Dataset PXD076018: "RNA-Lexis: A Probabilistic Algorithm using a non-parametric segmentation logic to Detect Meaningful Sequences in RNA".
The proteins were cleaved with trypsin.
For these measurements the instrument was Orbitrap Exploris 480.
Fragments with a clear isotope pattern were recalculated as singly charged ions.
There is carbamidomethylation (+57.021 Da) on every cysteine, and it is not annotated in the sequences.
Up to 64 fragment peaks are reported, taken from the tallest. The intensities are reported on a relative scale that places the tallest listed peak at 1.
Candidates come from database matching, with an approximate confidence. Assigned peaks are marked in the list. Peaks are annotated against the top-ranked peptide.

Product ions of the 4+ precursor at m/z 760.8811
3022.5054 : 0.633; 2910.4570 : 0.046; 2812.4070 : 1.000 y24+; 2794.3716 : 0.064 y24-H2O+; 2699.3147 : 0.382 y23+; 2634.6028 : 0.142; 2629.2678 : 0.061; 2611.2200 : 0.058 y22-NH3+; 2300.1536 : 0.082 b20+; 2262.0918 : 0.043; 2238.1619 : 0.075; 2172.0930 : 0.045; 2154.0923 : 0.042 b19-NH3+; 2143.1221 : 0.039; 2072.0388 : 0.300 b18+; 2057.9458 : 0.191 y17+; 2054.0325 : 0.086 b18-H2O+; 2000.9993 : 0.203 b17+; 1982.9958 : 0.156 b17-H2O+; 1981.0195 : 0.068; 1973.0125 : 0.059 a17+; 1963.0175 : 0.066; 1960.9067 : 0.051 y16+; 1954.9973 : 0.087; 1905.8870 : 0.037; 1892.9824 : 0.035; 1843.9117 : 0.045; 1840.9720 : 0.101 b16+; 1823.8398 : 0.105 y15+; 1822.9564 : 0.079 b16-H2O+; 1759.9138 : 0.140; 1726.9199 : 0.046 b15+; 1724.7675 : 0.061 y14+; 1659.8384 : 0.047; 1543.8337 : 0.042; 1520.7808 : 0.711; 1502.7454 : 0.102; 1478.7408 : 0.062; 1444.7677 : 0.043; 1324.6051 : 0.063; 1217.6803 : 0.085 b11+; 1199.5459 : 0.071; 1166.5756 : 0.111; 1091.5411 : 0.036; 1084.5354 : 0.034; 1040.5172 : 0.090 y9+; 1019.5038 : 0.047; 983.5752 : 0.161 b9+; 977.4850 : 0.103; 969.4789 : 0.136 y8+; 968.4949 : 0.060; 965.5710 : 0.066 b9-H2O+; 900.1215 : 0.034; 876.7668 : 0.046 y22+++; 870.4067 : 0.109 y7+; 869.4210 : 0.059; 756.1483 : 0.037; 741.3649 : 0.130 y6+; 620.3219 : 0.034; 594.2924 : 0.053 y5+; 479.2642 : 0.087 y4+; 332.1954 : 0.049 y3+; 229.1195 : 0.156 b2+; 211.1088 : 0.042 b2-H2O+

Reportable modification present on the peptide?
Reportable modification: yes; deamidation on N22.

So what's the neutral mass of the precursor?
First m/z − 1.00728, then × 4: 3039.495 Da.

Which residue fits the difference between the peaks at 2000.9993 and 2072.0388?
The step is 71.0395; alanine (A) has residue mass 71.0371 and matches it.

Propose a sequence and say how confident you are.
EVLAGRPLFPHVLCHNCAVEFN(+0.98)FGQK
Reliability: 0.99

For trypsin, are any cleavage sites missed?
No, none.